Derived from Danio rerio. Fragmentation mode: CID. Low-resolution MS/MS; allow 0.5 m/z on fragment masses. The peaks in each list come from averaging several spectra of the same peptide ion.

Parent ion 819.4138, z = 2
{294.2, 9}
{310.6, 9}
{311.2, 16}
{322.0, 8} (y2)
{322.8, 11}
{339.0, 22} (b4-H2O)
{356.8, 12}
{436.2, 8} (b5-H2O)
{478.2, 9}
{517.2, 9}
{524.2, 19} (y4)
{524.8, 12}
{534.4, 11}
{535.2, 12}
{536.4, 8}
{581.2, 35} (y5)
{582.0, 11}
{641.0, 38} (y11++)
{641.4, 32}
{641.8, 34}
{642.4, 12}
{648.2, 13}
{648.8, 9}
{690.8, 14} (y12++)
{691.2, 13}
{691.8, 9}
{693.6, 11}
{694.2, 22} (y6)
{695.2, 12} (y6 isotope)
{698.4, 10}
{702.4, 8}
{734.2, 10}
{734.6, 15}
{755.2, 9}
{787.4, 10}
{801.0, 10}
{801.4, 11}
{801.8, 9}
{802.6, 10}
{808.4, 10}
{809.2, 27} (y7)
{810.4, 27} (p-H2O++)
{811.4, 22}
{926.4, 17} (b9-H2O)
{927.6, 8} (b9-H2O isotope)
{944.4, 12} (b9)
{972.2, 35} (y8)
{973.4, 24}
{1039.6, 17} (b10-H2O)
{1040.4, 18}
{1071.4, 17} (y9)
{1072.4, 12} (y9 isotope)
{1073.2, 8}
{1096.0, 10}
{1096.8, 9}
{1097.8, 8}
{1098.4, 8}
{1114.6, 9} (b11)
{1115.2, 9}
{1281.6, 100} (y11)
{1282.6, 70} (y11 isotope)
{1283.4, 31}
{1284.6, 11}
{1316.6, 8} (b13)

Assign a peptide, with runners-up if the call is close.
GISVPIVYDIGSDM[+15.9949]R, probability 99%